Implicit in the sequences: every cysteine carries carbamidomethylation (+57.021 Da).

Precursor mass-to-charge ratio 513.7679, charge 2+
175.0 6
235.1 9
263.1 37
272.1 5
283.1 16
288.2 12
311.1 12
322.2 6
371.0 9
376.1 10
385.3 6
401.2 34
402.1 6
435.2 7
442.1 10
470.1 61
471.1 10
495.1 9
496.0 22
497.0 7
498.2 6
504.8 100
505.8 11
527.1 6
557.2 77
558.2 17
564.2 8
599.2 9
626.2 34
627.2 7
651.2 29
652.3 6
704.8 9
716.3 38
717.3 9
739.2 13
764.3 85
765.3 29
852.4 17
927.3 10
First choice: VM(diox)LSELFR
Certainty: good
Calculated monoisotopic mass: 1025.5216 Da
Precursor error: -0.3 ppm
Bonds covered: 7 of 7
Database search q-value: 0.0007
From protein: NADH-quinone oxidoreductase subunit C/D (nuoC, Q8XCW9)
Taxon: Escherichia coli
Neutral mass: 1025.521 Da
Peak annotations: y1 = 175.0; a2 = 235.1; b2 = 263.1; y2 = 322.2; b3 = 376.1; y3 = 435.2; p-H2O 2+ = 504.8; y4 = 564.2; y5 = 651.2; y5 isotope = 652.3; y6 = 764.3; y6 isotope = 765.3; b7 = 852.4; y7 = 927.3

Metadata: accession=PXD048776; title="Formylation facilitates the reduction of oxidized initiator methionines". The sample analysed here came from Escherichia coli. Experimental condition: method: C18 nanoLC, Orbitrap Fusion Lumos, positive mode, DDA CID. The proteins underwent trypsin digestion. Tandem mass spectra were obtained by CID. MS2 resolution: low (0.5 m/z tolerance).